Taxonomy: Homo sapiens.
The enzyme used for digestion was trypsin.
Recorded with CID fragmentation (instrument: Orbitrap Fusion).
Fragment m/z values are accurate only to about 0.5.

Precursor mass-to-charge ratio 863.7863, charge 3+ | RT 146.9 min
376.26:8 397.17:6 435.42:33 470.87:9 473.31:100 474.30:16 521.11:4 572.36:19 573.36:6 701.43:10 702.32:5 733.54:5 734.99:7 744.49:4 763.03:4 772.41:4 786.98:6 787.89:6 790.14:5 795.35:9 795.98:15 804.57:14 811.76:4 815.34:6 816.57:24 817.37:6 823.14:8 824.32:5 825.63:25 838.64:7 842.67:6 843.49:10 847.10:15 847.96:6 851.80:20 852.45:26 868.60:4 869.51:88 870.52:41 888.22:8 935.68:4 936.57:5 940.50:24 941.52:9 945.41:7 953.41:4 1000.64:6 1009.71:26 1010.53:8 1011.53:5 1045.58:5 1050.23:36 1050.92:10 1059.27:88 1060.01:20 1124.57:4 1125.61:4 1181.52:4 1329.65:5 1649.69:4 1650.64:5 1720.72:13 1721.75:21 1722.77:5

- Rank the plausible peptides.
  LNDGHFMPVLGFGTYAPAEVPK[TMT6plex]
Match confidence: 99%

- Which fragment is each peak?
  y1+ = 376.26, y2+ = 473.31, y3+ = 572.36, y4+ = 701.43, y5+ = 772.41, y6+ = 869.51, y6++ = 435.42, y7+ = 940.50, y7++ = 470.87, y12++ = 733.54, y13++ = 790.14, y15++ = 888.22, y16++ = 953.41, b7+ = 815.34, b10+ = 1124.57, b11+ = 1181.52, b15+ = 1649.69, b15++ = 825.63, b16+ = 1720.72, b19++ = 1009.71, b20++ = 1059.27, b14-H2O++ = 734.99, b15-H2O++ = 816.57, b16-H2O++ = 851.80, b19-H2O++ = 1000.64, b20-H2O++ = 1050.23, y6-NH3+ or b16-NH3++ = 852.45, y2+ isotope = 474.30, y3+ isotope = 573.36, y4+ isotope = 702.32, y6+ isotope = 870.52, y7+ isotope = 941.52, b15+ isotope = 1650.64

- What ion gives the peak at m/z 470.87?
  m/z 470.87 is y7++: the last 7 residues (APAEVPK), charge 2+.

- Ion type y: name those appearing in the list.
  y1, y2, y3, y4, y5, y6, y7, y12, y13, y15 and y16.